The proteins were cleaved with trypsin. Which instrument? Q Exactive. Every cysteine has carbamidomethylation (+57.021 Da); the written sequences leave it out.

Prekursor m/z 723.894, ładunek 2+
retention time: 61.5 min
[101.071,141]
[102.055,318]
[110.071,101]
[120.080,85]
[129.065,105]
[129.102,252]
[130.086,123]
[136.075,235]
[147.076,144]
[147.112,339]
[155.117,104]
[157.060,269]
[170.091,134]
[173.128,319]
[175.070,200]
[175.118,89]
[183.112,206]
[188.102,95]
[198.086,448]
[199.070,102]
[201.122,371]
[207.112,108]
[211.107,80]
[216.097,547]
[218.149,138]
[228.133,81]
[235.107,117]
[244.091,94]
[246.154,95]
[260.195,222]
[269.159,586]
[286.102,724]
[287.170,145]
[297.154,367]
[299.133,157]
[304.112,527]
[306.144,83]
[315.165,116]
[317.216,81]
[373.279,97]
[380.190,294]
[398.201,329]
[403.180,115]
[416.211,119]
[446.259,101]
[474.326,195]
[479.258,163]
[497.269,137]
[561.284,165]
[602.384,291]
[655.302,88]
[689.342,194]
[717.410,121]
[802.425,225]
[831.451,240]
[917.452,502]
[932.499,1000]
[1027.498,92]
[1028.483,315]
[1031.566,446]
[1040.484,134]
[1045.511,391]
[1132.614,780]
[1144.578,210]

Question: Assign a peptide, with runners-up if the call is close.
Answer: GGTVTVTNDGATILK
Reliability: almost certain
Other contenders: none found

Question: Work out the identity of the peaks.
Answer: y1-H2O at 129.102, y1-NH3 at 130.086, y1 at 147.112, a3 at 188.102, b3-H2O at 198.086, b3 at 216.097, int(DGA) at 244.091, y2 at 260.195, a4 at 287.170, b4-H2O at 297.154, b4 at 315.165, y3 at 373.279, b5-H2O at 398.201, b5 at 416.211, y4 at 474.326, b6-H2O at 497.269, y6 at 602.384, y7 at 717.410, y8 at 831.451, y9 at 932.499, y10 at 1031.566, y11 at 1132.614

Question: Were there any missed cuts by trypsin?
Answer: Missed cleavages: none.

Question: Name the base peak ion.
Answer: Ion y9 is the peak at m/z 932.499: the last 9 residues (TNDGATILK), charge 1+.